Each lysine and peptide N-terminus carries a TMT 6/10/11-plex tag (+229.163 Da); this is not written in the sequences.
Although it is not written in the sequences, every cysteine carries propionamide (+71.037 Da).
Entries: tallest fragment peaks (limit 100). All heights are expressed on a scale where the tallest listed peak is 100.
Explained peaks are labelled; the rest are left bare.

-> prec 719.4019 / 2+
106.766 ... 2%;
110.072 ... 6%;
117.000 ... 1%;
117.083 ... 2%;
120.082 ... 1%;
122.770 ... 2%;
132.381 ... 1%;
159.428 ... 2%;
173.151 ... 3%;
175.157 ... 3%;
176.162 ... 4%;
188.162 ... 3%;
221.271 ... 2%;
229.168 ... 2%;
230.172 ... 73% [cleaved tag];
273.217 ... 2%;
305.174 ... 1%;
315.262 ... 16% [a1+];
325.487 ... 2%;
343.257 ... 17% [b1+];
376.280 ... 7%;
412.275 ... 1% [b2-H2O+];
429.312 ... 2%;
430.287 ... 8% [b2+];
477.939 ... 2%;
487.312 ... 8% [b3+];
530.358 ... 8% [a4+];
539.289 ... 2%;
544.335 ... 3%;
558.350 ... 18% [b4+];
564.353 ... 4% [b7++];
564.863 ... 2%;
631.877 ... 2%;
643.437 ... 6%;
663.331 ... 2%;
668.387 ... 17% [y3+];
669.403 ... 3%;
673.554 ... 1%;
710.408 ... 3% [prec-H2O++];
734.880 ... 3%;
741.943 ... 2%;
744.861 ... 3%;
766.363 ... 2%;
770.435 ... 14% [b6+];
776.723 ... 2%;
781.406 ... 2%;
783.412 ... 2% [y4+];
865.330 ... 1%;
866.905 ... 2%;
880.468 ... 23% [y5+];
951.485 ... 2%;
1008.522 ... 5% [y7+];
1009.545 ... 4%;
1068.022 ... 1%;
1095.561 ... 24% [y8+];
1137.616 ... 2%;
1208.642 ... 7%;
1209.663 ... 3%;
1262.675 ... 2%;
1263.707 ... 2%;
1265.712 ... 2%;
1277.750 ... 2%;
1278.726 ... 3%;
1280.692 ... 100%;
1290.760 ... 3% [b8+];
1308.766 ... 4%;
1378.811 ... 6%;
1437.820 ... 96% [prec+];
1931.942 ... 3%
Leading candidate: ISGAPDKYE
Probability correct: 99%
Monoisotopic mass: 1436.7917 Da
Precursor mass error: -1.7 ppm
Cleavages seen: 8 of 8
Protein: Myelin-associated glycoprotein (Mag, P20917)
Residues: 564-572
Neutral mass: 1436.789 Da
Termini: one end was not made by the enzyme
Residues whose order the peaks leave open: none

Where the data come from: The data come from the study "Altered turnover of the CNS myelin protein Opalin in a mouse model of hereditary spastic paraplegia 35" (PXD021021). The sample was taken from Mus musculus. Sample conditions: material: brain myelin; mixed conditions: wild type and FA2H knockout at 6, 13 and 17 months. Protease for the digest: trypsin. The experiment used LTQ Orbitrap Velos as its mass spectrometer. Multiply charged fragments may be listed at their singly charged m/z, since the data were charge-deconvoluted.